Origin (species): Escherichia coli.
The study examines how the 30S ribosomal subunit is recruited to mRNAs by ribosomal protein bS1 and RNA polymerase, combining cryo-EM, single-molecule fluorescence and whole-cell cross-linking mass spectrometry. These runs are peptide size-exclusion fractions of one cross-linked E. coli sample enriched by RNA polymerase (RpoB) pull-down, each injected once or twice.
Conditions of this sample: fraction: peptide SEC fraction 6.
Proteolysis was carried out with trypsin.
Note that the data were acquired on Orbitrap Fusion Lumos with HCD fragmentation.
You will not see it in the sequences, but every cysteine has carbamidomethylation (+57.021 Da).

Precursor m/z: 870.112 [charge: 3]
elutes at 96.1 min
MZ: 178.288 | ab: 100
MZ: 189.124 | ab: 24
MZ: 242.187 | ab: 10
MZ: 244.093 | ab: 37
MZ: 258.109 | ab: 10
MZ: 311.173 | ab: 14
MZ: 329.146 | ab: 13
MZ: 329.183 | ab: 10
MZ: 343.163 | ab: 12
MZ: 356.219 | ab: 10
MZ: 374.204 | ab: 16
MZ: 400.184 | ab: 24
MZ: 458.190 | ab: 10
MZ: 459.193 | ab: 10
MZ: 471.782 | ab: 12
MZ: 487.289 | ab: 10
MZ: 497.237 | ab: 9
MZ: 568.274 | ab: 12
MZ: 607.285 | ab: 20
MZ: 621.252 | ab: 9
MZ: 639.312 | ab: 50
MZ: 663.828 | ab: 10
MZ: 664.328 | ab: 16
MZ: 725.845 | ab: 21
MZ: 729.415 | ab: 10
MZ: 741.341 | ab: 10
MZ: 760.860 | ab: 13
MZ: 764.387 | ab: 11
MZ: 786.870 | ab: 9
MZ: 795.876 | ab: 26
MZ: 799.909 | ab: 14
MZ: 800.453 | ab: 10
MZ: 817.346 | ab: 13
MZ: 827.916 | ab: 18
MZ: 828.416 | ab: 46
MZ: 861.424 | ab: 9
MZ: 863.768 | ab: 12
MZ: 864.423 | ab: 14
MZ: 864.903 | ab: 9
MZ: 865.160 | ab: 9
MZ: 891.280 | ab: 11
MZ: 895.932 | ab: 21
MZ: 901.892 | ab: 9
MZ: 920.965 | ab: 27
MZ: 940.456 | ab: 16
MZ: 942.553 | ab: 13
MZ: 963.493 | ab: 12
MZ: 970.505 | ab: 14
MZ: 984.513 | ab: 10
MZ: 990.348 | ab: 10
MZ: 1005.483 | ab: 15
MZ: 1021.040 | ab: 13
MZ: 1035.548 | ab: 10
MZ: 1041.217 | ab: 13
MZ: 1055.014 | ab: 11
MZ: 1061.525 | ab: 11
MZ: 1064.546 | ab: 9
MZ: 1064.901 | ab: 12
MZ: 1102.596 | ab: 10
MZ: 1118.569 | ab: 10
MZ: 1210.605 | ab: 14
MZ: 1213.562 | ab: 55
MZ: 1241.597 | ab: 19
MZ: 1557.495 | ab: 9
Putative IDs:
  AAGEAPAAPQVTAEDASASLAELLNAGL (probable)
Mods: none
Chemical formula: C111H182N30O42
Explained intensity: 24%
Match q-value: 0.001
Protein match: DNA-directed RNA polymerase subunit beta' (rpoC, P0A8T8)
Taxon: Escherichia coli
Residues the ladder does not order: A1-E4, P9-Q10, A13-L20, E22-L23, N25-A26, G27-L28
Fragment ions:
MZ: 178.288 | ab: 100 | label: ?
MZ: 189.124 | ab: 24 | label: y2
MZ: 242.187 | ab: 10 | label: ?
MZ: 244.093 | ab: 37 | label: ?
MZ: 258.109 | ab: 10 | label: int(AGE)
MZ: 311.173 | ab: 14 | label: int(APAA)
MZ: 329.146 | ab: 13 | label: b4
MZ: 329.183 | ab: 10 | label: int(QVT)
MZ: 343.163 | ab: 12 | label: ?
MZ: 356.219 | ab: 10 | label: int(ELL)
MZ: 374.204 | ab: 16 | label: y4
MZ: 400.184 | ab: 24 | label: b5
MZ: 458.190 | ab: 10 | label: ?
MZ: 459.193 | ab: 10 | label: ?
MZ: 471.782 | ab: 12 | label: ?
MZ: 487.289 | ab: 10 | label: y5
MZ: 497.237 | ab: 9 | label: b6
MZ: 568.274 | ab: 12 | label: b7
MZ: 607.285 | ab: 20 | label: ?
MZ: 621.252 | ab: 9 | label: ?
MZ: 639.312 | ab: 50 | label: b8
MZ: 663.828 | ab: 10 | label: ?
MZ: 664.328 | ab: 16 | label: ?
MZ: 725.845 | ab: 21 | label: ?
MZ: 729.415 | ab: 10 | label: y7
MZ: 741.341 | ab: 10 | label: ?
MZ: 760.860 | ab: 13 | label: ?
MZ: 764.387 | ab: 11 | label: ?
MZ: 786.870 | ab: 9 | label: ?
MZ: 795.876 | ab: 26 | label: ?
MZ: 799.909 | ab: 14 | label: ?
MZ: 800.453 | ab: 10 | label: y8
MZ: 817.346 | ab: 13 | label: ?
MZ: 827.916 | ab: 18 | label: ?
MZ: 828.416 | ab: 46 | label: ?
MZ: 861.424 | ab: 9 | label: ?
MZ: 863.768 | ab: 12 | label: ?
MZ: 864.423 | ab: 14 | label: b10
MZ: 864.903 | ab: 9 | label: ?
MZ: 865.160 | ab: 9 | label: ?
MZ: 891.280 | ab: 11 | label: ?
MZ: 895.932 | ab: 21 | label: ?
MZ: 901.892 | ab: 9 | label: ?
MZ: 920.965 | ab: 27 | label: ?
MZ: 940.456 | ab: 16 | label: ?
MZ: 942.553 | ab: 13 | label: ?
MZ: 963.493 | ab: 12 | label: b11
MZ: 970.505 | ab: 14 | label: ?
MZ: 984.513 | ab: 10 | label: ?
MZ: 990.348 | ab: 10 | label: ?
MZ: 1005.483 | ab: 15 | label: ?
MZ: 1021.040 | ab: 13 | label: ?
MZ: 1035.548 | ab: 10 | label: ?
MZ: 1041.217 | ab: 13 | label: ?
MZ: 1055.014 | ab: 11 | label: ?
MZ: 1061.525 | ab: 11 | label: ?
MZ: 1064.546 | ab: 9 | label: b12
MZ: 1064.901 | ab: 12 | label: ?
MZ: 1102.596 | ab: 10 | label: ?
MZ: 1118.569 | ab: 10 | label: ?
MZ: 1210.605 | ab: 14 | label: ?
MZ: 1213.562 | ab: 55 | label: ?
MZ: 1241.597 | ab: 19 | label: ?
MZ: 1557.495 | ab: 9 | label: ?